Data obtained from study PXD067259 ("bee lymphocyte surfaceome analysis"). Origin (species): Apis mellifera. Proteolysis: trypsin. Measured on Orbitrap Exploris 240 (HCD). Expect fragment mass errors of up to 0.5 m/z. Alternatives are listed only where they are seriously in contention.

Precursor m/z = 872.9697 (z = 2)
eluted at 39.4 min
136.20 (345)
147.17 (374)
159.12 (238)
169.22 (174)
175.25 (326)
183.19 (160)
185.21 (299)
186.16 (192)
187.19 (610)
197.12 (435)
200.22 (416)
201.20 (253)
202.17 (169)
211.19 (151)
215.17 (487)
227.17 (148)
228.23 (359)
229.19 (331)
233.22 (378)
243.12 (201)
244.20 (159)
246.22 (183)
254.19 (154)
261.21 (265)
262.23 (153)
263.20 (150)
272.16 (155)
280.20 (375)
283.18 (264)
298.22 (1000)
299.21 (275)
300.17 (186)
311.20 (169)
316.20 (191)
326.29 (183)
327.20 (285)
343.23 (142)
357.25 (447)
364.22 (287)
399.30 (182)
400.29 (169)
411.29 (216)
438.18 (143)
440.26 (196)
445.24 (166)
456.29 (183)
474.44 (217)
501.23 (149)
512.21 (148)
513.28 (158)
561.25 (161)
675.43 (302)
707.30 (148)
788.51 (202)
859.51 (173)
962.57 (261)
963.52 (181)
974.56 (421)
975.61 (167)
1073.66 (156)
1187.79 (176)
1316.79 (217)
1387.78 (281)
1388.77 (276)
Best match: ITTLENVDALNSDLVK (prob. 99%)
PTMs: none
Formula: C75H129N19O28
Precursor mass error: -0.3 ppm
Share of listed intensity explained: 39%
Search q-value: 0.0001
Protein: Golgin subfamily B member 1 isoform X1 (LOC724634, A0A7M7MX16)
Position in protein: 1902-1917
Precursor neutral mass: 1743.925 Da
Fragment matches: 298.22 [b3-H2O]; 187.19 [a2]; 215.17 [b2]; 197.12 [b2-H2O]; 974.56 [y9]; 147.17 [y1]; 228.23 [y2-H2O]; 675.43 [y6]; 474.44 [y4]; 1316.79 [y12]; 411.29 [b4-H2O]; 788.51 [y7]; 316.20 [b3]; 246.22 [y2]; 456.29 [y4-H2O]; 1187.79 [y11]; 859.51 [y8]; 975.61 [y9 iso1]; 561.25 [y5]; 1073.66 [y10]